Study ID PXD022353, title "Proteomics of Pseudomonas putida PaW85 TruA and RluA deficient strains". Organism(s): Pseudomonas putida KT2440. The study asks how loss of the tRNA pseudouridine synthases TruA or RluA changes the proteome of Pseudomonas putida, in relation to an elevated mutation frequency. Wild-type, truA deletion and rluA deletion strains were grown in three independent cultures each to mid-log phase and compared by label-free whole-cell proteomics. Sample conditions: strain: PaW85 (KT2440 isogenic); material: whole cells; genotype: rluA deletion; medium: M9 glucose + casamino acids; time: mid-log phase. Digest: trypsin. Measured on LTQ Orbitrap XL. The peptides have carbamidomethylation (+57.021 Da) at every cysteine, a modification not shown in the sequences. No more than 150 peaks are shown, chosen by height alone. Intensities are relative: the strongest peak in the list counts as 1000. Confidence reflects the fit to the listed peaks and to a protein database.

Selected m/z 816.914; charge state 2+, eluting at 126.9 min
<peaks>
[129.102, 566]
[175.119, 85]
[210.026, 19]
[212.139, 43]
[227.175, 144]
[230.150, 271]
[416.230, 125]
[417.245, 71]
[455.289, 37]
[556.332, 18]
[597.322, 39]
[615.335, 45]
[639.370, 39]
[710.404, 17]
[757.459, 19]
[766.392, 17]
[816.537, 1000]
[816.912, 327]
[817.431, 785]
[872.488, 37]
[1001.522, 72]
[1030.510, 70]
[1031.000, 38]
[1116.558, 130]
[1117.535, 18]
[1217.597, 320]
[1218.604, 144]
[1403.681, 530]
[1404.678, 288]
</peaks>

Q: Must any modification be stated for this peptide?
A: None.

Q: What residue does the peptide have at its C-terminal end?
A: Arginine, symbol R.

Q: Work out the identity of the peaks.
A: {"175.119": "y1 +R", "417.245": "y3 +LE", "757.459": "y6 +QLV", "872.488": "y7 +D", "1001.522": "y8 +E", "1116.558": "y9 +D", "1217.597": "y10 +T", "1403.681": "y11 +W", "766.392": "y12++ +K", "230.150": "b2 +TK", "416.230": "b3 +W", "1117.535": "b9", "212.139": "b2-H2O", "816.912": "parent++", "455.289": "LVLE internal", "1218.604": "y10 iso1", "1404.678": "y11 iso1"}

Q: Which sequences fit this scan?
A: TKWTDEDQLVLER - 99%

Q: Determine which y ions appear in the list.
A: y1, y3, y6, y7, y8, y9, y10, y11 and y12.

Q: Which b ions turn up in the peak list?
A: b2, b3 and b9.